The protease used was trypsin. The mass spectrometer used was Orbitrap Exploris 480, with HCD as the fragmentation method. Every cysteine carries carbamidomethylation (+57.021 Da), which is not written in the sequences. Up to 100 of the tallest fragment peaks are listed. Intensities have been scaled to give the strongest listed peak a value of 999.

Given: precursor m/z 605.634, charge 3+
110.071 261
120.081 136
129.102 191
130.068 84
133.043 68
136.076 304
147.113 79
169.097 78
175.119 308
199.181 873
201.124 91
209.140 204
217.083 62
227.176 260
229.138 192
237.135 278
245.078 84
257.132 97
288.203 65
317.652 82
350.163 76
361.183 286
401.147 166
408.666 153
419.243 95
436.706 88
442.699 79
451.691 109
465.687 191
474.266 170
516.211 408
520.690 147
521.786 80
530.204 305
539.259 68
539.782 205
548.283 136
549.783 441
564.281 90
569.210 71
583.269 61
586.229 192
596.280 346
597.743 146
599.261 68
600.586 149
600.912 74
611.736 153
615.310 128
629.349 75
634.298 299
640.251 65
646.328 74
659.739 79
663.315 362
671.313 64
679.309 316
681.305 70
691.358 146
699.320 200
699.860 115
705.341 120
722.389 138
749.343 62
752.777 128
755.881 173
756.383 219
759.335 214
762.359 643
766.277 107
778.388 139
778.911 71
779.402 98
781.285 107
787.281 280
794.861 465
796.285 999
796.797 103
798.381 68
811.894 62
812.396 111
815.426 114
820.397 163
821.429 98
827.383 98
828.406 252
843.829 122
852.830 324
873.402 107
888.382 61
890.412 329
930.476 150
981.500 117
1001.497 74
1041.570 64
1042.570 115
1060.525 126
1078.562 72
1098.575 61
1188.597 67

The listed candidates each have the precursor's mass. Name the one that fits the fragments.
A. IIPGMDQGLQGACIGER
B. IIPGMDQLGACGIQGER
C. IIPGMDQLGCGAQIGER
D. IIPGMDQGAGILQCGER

Choice A, IIPGMDQGLQGACIGER. The counts of b and y ions that match are 12 for A, 7 for B, 8 for C and 8 for D.

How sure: 99%
Labelled peaks: immonium C(cam) = 133.043, y1 = 175.119, a2 = 199.181, b2 = 227.176, y5++ = 317.652, y3 = 361.183, int(PGMD) = 401.147, y8-H2O++ = 436.706, y4 = 474.266, int(PGMDQG) = 586.229, y5 = 634.298, y6 = 705.341, y7 = 762.359, y15++ = 794.861, b8 = 812.396, y8 = 890.412, y10 = 1060.525